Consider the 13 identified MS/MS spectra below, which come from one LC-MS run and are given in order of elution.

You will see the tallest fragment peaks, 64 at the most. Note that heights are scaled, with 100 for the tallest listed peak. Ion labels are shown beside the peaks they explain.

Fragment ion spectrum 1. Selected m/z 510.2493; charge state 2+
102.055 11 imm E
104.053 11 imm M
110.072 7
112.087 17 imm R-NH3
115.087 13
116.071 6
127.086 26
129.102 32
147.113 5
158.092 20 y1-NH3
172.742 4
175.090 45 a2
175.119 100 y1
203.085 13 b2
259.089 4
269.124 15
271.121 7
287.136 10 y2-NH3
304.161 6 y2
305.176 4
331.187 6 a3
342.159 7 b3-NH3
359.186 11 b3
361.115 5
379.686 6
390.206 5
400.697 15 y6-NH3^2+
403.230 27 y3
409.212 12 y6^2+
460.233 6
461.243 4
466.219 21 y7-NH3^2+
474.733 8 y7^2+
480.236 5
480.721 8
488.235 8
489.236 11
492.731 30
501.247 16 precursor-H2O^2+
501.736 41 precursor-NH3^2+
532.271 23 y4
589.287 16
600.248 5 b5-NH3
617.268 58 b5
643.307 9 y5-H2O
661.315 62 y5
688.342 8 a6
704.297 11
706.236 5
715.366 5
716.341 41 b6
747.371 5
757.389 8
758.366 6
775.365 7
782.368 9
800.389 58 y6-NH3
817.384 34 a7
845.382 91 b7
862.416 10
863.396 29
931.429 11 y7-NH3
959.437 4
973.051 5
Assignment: AMREEVER
Assignment confidence: 0.99
Other contenders: n/a
Modified residues: none | Chemical formula: C40H70N14O15S | Calculated mass: 1018.4866 Da | Protein: Phosphoesterase RecJ domain protein (Amuc_0750, B2UQ51) | Residues: 323-330

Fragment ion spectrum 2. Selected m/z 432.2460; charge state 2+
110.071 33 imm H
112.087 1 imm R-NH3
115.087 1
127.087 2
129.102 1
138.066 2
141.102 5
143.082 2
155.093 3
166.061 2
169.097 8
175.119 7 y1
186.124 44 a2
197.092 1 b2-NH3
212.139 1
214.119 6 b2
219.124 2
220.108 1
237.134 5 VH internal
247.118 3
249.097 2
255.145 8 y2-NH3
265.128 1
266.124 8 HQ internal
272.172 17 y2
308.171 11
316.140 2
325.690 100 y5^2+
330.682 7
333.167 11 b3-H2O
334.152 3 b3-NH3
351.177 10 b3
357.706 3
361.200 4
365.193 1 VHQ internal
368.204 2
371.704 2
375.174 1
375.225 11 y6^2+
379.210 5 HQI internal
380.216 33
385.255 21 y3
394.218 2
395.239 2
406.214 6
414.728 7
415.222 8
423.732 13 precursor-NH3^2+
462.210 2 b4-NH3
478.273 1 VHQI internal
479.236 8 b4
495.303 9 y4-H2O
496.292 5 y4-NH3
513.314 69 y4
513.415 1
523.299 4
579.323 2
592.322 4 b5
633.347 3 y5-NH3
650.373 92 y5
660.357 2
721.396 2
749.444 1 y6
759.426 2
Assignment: NVHQIPR
Assignment confidence: 0.99
Other contenders: n/a
Modified residues: none | Chemical formula: C37H62N14O10 | Calculated mass: 862.4773 Da | Protein: Large ribosomal subunit protein uL5 (rplE, B2UQM3) | Residues: 26-32

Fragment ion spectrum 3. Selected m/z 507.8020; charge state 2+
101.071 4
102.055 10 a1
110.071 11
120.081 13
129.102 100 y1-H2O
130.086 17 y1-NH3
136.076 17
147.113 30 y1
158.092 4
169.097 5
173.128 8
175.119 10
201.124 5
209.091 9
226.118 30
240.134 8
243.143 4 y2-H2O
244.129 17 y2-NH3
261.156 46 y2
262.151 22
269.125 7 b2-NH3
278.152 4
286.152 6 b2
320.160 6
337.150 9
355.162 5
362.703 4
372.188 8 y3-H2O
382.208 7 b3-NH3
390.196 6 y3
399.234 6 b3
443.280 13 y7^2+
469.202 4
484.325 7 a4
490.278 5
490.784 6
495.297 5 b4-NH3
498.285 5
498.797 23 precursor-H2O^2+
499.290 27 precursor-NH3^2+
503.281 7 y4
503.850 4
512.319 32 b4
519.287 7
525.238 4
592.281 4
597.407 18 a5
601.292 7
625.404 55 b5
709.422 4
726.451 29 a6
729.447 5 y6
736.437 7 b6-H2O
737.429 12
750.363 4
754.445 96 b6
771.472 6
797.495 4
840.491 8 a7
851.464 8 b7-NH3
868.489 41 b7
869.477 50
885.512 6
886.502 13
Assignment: ERLLLENK
Assignment confidence: 0.99
Other contenders: n/a
Modified residues: none | Chemical formula: C44H79N13O14 | Calculated mass: 1013.5869 Da | Protein: Transcription termination factor Rho (rho, B2UR37) | Residues: 202-209

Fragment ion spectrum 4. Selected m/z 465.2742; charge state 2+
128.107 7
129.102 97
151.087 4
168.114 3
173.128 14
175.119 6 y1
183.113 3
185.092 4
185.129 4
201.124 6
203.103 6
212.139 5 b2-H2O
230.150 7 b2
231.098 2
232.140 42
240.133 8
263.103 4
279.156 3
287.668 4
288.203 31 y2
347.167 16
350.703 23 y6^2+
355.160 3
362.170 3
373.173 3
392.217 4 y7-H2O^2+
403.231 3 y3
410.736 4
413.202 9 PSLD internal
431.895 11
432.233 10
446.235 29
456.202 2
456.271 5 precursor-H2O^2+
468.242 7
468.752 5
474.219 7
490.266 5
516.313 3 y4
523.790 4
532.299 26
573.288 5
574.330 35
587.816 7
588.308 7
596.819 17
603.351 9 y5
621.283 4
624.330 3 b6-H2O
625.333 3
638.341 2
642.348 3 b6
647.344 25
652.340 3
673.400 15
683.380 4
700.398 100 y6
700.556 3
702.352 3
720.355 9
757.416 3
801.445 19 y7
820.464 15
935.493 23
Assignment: KTPSLDLR
Assignment confidence: 0.99
Other contenders: n/a
Modified residues: none | Chemical formula: C40H72N12O13 | Calculated mass: 928.5342 Da | Protein: Replicative DNA helicase (Amuc_0427, B2UNF3) | Residues: 21-28
Probably mixed in: VTEKDFVKVDGR/3 at m/z 464.92, with b2 201.12, y2 232.14, y3 347.17, y4 446.24, b5 573.29, y5 574.33, y6 673.40, b6 720.36, y7 820.46, y8 935.49

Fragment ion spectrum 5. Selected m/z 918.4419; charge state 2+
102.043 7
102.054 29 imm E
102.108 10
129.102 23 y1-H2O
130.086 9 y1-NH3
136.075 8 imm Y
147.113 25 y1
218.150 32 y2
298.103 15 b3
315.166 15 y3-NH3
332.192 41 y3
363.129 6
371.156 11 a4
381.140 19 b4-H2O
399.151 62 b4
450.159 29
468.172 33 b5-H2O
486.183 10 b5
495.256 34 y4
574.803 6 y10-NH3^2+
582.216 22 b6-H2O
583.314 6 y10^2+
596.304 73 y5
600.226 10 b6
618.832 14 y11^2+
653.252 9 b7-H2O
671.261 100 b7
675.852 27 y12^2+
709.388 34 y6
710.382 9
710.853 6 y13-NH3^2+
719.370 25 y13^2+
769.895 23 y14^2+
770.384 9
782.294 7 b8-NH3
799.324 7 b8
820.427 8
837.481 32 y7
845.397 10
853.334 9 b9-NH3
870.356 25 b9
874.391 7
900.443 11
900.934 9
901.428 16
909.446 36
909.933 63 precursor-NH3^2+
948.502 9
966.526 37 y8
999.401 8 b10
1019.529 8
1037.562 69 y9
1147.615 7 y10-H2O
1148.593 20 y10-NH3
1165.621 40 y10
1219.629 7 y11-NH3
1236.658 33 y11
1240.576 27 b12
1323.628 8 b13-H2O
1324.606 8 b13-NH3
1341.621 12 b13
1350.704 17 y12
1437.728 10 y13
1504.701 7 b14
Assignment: (pyro)-QGETSNAQAEKITYNAK
Assignment confidence: 0.99
Other contenders: n/a
Modified residues: cyclisation to pyroglutamate on the N-terminus | Chemical formula: C77H122N22O30 | Calculated mass: 1834.8697 Da | Protein: Organic solvent tolerance-like N-terminal domain-containing protein (Amuc_0678, B2UPY0) | Residues: 238-254

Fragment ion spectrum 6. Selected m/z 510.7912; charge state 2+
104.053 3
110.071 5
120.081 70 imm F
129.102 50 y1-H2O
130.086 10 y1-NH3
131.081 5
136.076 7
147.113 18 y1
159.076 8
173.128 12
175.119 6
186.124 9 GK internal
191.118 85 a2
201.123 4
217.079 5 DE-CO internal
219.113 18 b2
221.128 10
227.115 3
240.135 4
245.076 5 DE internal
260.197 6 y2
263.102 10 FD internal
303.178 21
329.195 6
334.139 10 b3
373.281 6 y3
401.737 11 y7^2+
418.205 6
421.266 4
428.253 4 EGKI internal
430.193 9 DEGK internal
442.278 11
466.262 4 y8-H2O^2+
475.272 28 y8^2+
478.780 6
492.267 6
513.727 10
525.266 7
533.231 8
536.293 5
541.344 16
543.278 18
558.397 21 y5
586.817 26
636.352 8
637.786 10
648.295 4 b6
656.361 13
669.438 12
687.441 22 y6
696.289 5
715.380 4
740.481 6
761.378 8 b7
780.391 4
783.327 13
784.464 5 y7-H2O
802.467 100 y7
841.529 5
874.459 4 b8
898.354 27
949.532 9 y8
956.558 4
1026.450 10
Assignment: AFDEGKILK
Assignment confidence: 0.99
Other contenders: n/a
Modified residues: none | Chemical formula: C47H77N11O14 | Calculated mass: 1019.5651 Da | Protein: Beta-lactamase (Amuc_0183, B2UM78) | Residues: 198-206
Probably mixed in: GSITFKDSYDDQR/3 at m/z 511.24, with y1 175.12, y2 303.18, y3 418.21, y4 533.23, y5 696.29, y6 783.33, y7 898.35, y8 1026.45

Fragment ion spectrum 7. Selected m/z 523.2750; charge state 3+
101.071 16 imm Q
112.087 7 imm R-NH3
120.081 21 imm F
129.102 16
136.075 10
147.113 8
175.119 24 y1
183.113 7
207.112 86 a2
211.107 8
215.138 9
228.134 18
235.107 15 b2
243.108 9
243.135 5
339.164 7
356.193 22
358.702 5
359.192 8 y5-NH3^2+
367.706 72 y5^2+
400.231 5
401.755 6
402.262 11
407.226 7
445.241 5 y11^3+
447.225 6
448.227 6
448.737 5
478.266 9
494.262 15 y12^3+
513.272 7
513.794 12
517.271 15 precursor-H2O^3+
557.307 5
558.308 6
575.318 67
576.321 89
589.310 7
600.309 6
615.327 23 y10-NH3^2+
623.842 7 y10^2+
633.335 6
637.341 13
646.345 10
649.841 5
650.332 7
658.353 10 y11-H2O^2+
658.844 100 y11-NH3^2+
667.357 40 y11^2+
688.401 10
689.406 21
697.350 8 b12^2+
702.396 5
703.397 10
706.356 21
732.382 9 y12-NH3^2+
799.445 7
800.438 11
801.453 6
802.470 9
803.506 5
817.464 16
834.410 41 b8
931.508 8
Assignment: SFSGLRADQFQRR
Assignment confidence: 0.90
Other contenders: n/a
Modified residues: none | Chemical formula: C67H106N24O20 | Calculated mass: 1566.8015 Da | Protein: Histidinol dehydrogenase (Amuc_1714, B2UMH6) | Residues: 377-389
Probably mixed in: LNQLPPYAK/2 at m/z 522.30, with y1 147.11, b2 228.13, b3 356.19, y4 478.27, y5 575.32, y6 688.40

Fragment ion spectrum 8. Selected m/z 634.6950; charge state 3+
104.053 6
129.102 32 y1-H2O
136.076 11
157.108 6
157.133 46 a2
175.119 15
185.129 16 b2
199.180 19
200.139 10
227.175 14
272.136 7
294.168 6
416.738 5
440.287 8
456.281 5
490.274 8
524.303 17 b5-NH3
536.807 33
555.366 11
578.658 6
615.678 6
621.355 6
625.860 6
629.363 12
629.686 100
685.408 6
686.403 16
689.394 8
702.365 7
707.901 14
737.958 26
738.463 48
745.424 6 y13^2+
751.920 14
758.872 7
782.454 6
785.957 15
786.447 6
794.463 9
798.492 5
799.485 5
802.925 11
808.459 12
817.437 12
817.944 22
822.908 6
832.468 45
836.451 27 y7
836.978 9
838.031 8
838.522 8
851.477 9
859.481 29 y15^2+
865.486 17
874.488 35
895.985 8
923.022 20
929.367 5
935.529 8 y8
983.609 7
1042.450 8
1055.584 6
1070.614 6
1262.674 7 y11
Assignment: AIIDKVAQQVFEEKGVK
Assignment confidence: 0.90
Other contenders: n/a
Modified residues: none | Chemical formula: C86H144N22O26 | Calculated mass: 1901.0622 Da | Protein: Pyruvate, phosphate dikinase (Amuc_1974, B2UNS1) | Residues: 759-775
Probably mixed in: RIGYPVMVRPSFVLGGR/3 at m/z 635.36, with y1 175.12, b4 490.27, b6 686.40, b7 817.44, y8 832.47

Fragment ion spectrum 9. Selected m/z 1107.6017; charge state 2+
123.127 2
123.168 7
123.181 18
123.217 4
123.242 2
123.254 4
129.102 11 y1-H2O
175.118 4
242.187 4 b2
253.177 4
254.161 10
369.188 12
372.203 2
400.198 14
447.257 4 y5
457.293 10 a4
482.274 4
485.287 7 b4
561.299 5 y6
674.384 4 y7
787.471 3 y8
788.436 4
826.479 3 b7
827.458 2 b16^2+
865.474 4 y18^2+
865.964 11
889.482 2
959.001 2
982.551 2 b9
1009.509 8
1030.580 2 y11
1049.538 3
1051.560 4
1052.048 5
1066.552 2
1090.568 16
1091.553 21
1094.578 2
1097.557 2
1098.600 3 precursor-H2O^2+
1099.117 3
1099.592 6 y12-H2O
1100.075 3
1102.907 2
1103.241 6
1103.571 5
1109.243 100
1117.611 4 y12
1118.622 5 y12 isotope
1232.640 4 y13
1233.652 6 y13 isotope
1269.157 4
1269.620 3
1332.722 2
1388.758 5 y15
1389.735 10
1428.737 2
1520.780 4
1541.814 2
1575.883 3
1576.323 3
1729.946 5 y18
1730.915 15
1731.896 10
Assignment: IKGWPLMGVDSGSVILNGSGVK
Assignment confidence: 0.90
Other contenders: n/a
Modified residues: none | Chemical formula: C99H164N26O29S | Calculated mass: 2213.1878 Da | Protein: AsmA-like C-terminal domain-containing protein (Amuc_1639, B2UM15) | Residues: 242-263

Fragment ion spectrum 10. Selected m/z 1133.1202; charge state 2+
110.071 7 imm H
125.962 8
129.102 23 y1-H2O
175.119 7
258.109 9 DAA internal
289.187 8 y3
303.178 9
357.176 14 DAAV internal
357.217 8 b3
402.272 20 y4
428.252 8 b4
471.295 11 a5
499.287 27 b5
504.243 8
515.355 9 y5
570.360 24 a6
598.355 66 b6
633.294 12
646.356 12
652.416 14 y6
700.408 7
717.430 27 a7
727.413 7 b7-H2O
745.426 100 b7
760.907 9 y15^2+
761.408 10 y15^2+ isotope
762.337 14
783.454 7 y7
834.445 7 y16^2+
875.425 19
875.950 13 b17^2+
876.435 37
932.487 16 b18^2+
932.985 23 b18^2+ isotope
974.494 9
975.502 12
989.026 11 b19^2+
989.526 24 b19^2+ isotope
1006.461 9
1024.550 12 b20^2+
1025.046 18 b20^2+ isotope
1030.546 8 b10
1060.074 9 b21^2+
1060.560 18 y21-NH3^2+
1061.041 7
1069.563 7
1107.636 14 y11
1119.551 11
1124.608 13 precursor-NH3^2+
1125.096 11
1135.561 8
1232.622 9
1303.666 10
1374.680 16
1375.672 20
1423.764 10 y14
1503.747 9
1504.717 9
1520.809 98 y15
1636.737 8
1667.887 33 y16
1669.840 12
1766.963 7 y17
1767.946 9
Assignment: KLDAAVFPGMQGGPLMHIIAAK
Assignment confidence: 0.99
Other contenders: n/a
Modified residues: none | Chemical formula: C103H169N27O26S2 | Calculated mass: 2264.2174 Da | Protein: Serine hydroxymethyltransferase (glyA, B2UM06) | Residues: 394-415

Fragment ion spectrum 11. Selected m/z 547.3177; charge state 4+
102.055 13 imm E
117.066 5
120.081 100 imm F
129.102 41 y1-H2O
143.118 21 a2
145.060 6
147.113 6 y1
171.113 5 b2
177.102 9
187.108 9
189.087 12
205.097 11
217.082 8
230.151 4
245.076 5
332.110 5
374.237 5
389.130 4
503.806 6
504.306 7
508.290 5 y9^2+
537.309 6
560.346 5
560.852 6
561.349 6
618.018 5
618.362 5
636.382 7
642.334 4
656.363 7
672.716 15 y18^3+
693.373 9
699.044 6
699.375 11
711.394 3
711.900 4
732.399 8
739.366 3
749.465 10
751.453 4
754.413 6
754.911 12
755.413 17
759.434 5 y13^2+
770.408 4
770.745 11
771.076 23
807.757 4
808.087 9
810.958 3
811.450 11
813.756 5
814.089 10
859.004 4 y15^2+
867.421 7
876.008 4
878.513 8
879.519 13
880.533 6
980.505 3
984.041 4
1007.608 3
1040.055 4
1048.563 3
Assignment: AVGEIAKFLIEEGQDKVLVK
Assignment confidence: 0.90
Other contenders: n/a
Modified residues: none | Chemical formula: C100H168N24O30 | Calculated mass: 2185.2358 Da | Protein: GreA/GreB family elongation factor (Amuc_0531, B2UNZ9) | Residues: 309-328

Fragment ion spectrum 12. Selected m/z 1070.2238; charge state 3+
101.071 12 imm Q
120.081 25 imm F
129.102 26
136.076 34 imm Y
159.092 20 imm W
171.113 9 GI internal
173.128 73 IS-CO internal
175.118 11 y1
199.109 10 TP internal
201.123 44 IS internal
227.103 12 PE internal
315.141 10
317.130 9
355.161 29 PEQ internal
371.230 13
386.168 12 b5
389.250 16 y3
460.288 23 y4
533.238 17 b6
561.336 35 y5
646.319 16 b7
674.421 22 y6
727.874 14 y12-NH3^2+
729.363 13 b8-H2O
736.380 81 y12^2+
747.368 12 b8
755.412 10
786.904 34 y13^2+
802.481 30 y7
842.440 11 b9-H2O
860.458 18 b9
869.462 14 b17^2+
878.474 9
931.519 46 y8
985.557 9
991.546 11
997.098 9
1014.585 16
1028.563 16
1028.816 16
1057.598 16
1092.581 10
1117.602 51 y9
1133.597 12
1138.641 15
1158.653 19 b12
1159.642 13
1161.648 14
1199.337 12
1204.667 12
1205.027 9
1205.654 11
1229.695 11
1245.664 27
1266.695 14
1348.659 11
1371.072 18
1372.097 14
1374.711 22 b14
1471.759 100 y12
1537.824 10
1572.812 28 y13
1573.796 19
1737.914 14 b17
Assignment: AAAGDFITLKGISEYVTPEQWEQLTATLR
Assignment confidence: 0.99
Other contenders: n/a
Modified residues: none | Chemical formula: C145H226N36O46 | Calculated mass: 3207.6452 Da | Protein: Sel1 domain protein repeat-containing protein (Amuc_2163, B2UPU2) | Residues: 471-499

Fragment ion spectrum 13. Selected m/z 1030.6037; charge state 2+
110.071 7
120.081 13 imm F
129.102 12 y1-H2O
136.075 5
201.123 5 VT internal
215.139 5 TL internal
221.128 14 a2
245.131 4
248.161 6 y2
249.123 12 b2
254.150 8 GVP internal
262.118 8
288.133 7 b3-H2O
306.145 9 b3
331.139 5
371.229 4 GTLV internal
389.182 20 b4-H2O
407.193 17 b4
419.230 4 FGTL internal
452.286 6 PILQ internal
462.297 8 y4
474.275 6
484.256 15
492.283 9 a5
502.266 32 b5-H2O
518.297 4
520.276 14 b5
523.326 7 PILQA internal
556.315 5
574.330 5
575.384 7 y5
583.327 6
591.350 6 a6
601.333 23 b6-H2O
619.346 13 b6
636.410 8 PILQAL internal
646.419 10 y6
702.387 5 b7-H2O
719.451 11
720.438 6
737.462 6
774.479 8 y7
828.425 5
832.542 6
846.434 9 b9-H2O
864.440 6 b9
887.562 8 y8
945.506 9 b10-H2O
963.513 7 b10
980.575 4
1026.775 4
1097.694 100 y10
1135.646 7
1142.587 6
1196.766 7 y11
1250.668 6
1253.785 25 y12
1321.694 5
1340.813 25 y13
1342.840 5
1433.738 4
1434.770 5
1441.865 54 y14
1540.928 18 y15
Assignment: TFGTLVTSGVPILQALTITK
Assignment confidence: 0.99
Other contenders: n/a
Modified residues: none | Chemical formula: C95H162N22O28 | Calculated mass: 2059.1929 Da | Protein: Type II secretion system protein (Amuc_1584, B2ULL7) | Residues: 294-313

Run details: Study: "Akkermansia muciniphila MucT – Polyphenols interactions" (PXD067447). The sample originates from Akkermansia muciniphila ATCC BAA-835. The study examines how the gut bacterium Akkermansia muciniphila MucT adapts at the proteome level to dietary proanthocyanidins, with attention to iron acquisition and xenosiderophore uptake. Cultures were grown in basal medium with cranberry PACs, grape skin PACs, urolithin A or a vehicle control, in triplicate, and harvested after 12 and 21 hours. Digested with trypsin. Note that the data were acquired on Orbitrap Exploris 480 with HCD fragmentation.